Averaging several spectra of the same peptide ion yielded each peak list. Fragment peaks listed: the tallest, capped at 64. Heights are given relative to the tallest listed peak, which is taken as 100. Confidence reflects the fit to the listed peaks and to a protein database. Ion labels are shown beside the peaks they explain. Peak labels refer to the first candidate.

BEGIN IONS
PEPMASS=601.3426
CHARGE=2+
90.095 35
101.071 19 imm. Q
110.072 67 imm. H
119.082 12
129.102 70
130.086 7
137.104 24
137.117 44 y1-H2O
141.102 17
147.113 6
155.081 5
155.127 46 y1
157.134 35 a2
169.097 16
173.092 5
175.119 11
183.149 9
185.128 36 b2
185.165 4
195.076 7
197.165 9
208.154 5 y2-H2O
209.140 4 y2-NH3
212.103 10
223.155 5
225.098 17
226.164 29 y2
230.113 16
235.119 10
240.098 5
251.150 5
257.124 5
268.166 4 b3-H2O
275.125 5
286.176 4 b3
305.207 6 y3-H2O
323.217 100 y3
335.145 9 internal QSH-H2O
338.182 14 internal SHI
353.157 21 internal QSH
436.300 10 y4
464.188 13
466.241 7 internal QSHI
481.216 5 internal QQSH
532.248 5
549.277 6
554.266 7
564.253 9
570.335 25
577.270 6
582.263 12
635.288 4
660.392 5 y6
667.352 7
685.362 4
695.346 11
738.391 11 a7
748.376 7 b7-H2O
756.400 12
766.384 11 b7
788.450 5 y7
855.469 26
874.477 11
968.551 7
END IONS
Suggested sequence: LATQQSHIPAK(+8.01) (prob. 0.99)
Modifications: a heavy SILAC label on K11 | Elemental formula: C46[13C]6H88N14[15N]2O16 | Calculated mass: 1200.6706 Da | Intensity explained: 51% | Bonds covered: 8 of 10 | Protein's organism: Escherichia coli | Residues whose order the peaks leave open: L1-A2, S6-H7

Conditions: Species: Escherichia coli. MS2 fragmentation method: HCD.